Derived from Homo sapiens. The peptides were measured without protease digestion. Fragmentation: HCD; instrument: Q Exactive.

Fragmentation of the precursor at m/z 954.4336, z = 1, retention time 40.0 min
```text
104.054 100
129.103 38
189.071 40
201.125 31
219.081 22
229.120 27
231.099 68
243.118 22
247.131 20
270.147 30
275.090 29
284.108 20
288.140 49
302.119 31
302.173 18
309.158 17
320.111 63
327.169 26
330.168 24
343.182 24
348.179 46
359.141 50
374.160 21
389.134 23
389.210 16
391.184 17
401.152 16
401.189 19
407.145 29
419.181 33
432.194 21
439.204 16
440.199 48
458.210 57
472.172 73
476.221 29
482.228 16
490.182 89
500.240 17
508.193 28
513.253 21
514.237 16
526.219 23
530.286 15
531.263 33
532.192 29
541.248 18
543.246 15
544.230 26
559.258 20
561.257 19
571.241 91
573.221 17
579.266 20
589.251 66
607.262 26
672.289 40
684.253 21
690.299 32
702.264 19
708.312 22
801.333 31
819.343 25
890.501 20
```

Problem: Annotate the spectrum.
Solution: [(247.131, "y2 +EV"), (348.179, "y3 +T"), (189.071, "b2 +GM"), (320.111, "b3 +M"), (407.145, "b4 +S"), (508.193, "b5 +T"), (607.262, "b6 +V"), (708.312, "b7 +T"), (229.120, "y2-H2O"), (330.168, "y3-H2O"), (530.286, "y5-H2O"), (389.134, "b4-H2O"), (490.182, "b5-H2O"), (589.251, "b6-H2O"), (690.299, "b7-H2O"), (819.343, "b8-H2O"), (579.266, "a6"), (302.173, "int TVT"), (104.054, "immonium M")]

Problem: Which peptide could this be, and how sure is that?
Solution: GMMSTVTEV - 99%

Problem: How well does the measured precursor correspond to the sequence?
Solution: The deviation from the calculated m/z of 954.4271 is +6.8 ppm.